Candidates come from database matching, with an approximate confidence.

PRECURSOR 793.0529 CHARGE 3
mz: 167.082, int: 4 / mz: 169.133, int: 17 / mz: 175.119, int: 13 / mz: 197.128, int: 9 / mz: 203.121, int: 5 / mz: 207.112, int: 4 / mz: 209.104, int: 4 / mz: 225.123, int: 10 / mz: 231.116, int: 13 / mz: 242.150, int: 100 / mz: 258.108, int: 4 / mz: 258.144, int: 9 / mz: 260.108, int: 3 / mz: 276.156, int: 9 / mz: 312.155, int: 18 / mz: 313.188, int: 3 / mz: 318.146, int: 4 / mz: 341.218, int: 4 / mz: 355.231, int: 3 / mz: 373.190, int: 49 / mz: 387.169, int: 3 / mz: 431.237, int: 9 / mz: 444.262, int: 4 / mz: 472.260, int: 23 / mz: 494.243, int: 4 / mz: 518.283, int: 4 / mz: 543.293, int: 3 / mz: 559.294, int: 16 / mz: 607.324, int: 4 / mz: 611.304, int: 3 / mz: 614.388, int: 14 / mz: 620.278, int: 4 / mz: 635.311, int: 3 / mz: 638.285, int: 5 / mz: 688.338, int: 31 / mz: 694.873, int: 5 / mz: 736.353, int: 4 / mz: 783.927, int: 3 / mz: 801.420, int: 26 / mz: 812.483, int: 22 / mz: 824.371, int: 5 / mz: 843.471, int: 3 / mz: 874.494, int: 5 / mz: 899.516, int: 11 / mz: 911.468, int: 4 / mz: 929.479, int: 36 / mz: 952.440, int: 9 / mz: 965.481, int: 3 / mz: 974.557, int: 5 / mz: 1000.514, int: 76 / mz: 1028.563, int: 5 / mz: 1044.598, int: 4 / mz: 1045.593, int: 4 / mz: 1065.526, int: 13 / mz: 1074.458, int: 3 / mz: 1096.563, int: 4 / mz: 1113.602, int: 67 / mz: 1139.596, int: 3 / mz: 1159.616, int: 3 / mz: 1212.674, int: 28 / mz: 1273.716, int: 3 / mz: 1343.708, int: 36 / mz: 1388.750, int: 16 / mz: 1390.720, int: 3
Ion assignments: y6 614.388 | y8 812.483 | y9 899.516 | y10 1028.563 | y13 1390.720 | b2 209.104 | b6 638.285 | b7 824.371 | b9 1074.458 | y11-NH3 1139.596 | b6-H2O 620.278
Sequence: AHAEQTWYSFQESPTPSAIVK, 90%
Modified residues: none | Molecular formula: C108H157N27O34 | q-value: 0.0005 | Measured neutral mass: 2376.137 Da | Order not fixed by the main ion series: A1-H2, A3-T6, F10-Q11, P14-T15, P16-K21
Another precursor seems to contribute: LQMVIAQLEQQQR (2+), giving y1 175.119 | b2 242.150 | b3 373.190 | y3 431.237 | b4 472.260 | y4 559.294 | y5 688.338 | y6 801.420 | y7 929.479 | y8 1000.514 | y9 1113.602 | y10 1212.674 | y11 1343.708

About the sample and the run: Organism(s): Caenorhabditis elegans. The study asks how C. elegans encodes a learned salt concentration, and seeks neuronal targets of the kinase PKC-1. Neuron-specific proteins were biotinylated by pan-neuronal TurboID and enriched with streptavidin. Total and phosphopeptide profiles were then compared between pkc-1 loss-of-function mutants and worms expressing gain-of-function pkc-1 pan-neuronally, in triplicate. Sample conditions: material: whole animals, neuronal proteins labelled by TurboID; genotype: pan-neuronal pkc-1(A160E) gain of function; pan-neuronal TurboID; time: young adult; extract: streptavidin-enriched proteins, total peptides. Digestion protease: trypsin. Instrument used: Q Exactive HF. Fragmentation used: HCD.